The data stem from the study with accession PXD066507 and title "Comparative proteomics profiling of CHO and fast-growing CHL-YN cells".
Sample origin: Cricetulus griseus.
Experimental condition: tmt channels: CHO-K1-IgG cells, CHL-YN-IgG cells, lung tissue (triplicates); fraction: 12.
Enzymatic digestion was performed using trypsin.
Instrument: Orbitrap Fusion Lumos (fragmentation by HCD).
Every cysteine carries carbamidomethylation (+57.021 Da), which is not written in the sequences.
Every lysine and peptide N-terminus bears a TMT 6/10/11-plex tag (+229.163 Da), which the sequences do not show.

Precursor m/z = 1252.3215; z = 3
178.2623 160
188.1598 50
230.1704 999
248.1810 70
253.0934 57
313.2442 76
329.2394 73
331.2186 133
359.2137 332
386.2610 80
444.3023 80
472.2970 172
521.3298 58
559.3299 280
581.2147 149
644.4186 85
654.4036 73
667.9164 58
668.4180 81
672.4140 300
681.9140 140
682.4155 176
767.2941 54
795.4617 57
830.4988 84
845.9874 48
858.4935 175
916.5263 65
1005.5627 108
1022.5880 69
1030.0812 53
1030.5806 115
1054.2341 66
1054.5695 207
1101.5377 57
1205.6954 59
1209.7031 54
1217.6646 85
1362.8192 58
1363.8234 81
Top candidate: EISLWFKPEELIDYKPCAHDWVYE
Confidence: 90%
PTMs: only the fixed ones
Calculated monoisotopic mass: 3753.9361 Da
Precursor error: +1.7 ppm
Organism: Cricetulus griseus
Residues whose order the peaks leave open: P8-D13, Y14-E24
Annotation: 359.2137 b1 +E, 472.2970 b2 +I, 559.3299 b3 +S, 672.4140 b4 +L, 858.4935 b5 +W, 1005.5627 b6 +F, 1362.8192 b7 +K, 681.9140 b7^2, 1030.0812 b13^2, 654.4036 b4-H2O, 331.2186 a1, 444.3023 a2, 644.4186 a4, 830.4988 a5, 581.2147 PCAHD internal, 767.2941 PCAHDW internal, 230.1704 whole tag, 682.4155 b7^2 13C, 1030.5806 b13^2 13C, 1363.8234 b7 13C